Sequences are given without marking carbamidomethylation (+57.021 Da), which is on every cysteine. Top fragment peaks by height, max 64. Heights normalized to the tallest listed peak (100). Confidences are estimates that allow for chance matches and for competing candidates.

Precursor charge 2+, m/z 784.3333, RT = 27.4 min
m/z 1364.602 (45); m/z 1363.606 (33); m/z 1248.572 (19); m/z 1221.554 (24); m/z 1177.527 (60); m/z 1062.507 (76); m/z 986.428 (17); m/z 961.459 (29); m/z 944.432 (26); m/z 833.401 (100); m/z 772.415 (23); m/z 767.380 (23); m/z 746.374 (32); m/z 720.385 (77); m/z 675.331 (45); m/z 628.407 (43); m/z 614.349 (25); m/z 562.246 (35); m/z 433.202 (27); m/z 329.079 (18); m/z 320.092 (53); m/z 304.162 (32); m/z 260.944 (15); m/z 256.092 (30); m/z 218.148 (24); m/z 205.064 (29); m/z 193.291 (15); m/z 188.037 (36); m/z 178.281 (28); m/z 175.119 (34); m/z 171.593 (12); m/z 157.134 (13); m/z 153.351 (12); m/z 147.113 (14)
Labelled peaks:
175.119: y1
304.162: y2
433.202: y3
562.246: y4
675.331: y5
746.374: y6
833.401: y7
961.459: y8
1062.507: y9
1177.527: y10
1248.572: y11
1363.606: y12
205.064: b2
320.092: b3
944.432: y8-NH3
256.092: b3-CH4SO
1364.602: y12 iso1
Candidate peptides:
1) GM(ox)DAN(deam)TQSALEEER	99%
Theoretical neutral mass: 1566.6468 Da | Explained intensity: 63% | Cleavages seen: 12 of 13 | Neutral mass: 1566.652 Da | Residues the ladder does not order: G1-M2

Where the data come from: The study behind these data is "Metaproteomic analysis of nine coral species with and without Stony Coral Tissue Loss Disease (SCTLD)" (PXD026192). Coral skeleton with tissue was lysed in 5% SDS by brushing and tip sonication, then reduced (DTT), alkylated (CAA) and trypsin-digested on micro S-traps; label-free bottom-up LC-MS/MS on an Orbitrap Fusion Lumos. Recorded for this sample: organism: Pseudodiploria clivosa; material: coral nubbin (tissue with skeleton). Protease used: trypsin. Mass spectrometer: Orbitrap Fusion Lumos.